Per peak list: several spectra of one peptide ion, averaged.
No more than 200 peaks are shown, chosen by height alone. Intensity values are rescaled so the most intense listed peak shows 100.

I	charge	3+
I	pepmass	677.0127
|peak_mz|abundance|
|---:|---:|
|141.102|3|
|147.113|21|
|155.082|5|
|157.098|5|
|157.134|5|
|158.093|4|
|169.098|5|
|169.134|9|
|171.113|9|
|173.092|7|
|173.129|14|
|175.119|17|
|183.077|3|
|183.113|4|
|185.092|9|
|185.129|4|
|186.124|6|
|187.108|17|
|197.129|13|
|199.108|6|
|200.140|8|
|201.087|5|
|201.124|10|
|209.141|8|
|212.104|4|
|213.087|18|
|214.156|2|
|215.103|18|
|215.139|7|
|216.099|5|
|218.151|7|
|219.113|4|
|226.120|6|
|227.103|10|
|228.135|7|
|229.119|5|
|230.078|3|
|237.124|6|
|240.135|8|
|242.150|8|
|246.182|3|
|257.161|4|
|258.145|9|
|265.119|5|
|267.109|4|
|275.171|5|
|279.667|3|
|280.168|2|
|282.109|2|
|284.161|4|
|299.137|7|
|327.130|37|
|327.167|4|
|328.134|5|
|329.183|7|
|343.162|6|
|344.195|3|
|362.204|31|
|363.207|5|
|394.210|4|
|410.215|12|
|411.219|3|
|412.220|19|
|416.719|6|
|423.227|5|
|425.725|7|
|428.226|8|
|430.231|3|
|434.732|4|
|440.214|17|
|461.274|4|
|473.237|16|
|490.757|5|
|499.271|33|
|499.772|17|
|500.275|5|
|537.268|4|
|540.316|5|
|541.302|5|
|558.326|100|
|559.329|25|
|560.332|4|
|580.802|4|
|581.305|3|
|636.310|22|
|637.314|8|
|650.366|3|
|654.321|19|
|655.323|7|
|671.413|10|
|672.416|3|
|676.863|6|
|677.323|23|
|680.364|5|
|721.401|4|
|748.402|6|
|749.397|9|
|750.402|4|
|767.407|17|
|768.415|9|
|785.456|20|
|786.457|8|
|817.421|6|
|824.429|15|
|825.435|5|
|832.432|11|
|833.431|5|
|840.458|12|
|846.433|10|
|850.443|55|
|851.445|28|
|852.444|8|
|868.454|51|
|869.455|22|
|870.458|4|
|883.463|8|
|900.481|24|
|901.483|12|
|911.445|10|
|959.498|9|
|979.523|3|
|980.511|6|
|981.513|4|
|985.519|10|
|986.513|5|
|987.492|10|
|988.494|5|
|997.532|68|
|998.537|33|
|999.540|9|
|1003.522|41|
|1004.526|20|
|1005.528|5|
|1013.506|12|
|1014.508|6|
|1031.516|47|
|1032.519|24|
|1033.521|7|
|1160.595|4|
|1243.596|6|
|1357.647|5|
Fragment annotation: 147.11 [y1+ +K], 275.17 [y2+ +Q], 362.20 [y3+ +S], 461.27 [y4+ +V], 558.33 [y5+ +P], 279.67 [y5++], 671.41 [y6+ +L], 201.09 [b2+ +EA], 428.23 [b4+ +AR], 654.32 [b6+ +PE], 767.41 [b7+ +I], 868.45 [b8+ +T], 434.73 [b8++], 1031.52 [b9+ +Y], 1243.60 [b11+ +PD], 257.16 [y2-H2O+], 258.15 [y2-NH3+], 344.20 [y3-H2O+], 540.32 [y5-H2O+], 541.30 [y5-NH3+], 980.51 [y9-H2O+], 490.76 [y9-H2O++], 183.08 [b2-H2O+], 410.22 [b4-H2O+], 636.31 [b6-H2O+], 749.40 [b7-H2O+], 850.44 [b8-H2O+], 425.73 [b8-H2O++], 1013.51 [b9-H2O+], 173.09 [a2+], 840.46 [a8+], 1003.52 [a9+], 169.10 [VS-H2O internal], 169.13 [PV-CO internal], 185.09 [PD-CO internal], 187.11 [VS internal], 197.13 [PV internal], 199.11 [PE-CO internal], 201.12 [N(+0.98)L-CO internal], 213.09 [PD internal], 215.14 [IT internal], 216.10 [SQ internal], 227.10 [PE internal], 229.12 [N(+0.98)L internal], 237.12 [TY-CO internal], 265.12 [TY internal], 284.16 [PVS internal], 412.22 [PVSQ internal], 637.31 [PDN(+0.98)LPV internal], 280.17 [y5++ M+1], 363.21 [y3+ M+1], 411.22 [b4-H2O+ M+1], 559.33 [y5+ M+1], 560.33 [y5+ M+2], 655.32 [b6+ M+1], 672.42 [y6+ M+1], 750.40 [b7-H2O+ M+1], 768.42 [b7+ M+1], 851.45 [b8-H2O+ M+1], 852.44 [b8-H2O+ M+2], 869.46 [b8+ M+1], 870.46 [b8+ M+2], 981.51 [y9-H2O+ M+1], 1004.53 [a9+ M+1], 1005.53 [a9+ M+2], 1014.51 [b9-H2O+ M+1], 1032.52 [b9+ M+1], 1033.52 [b9+ M+2]
Call: EAARPEITYPDN(+0.98)LPVSQK
Match probability: 0.99
Alternatives: nothing close
Formula: C89H141N23O31; Taxon: Escherichia coli; Residues the ladder does not order: E1-A2, A3-R4, P5-E6, P10-D11

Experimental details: This sample is of Escherichia coli origin. Spectra were acquired by HCD fragmentation.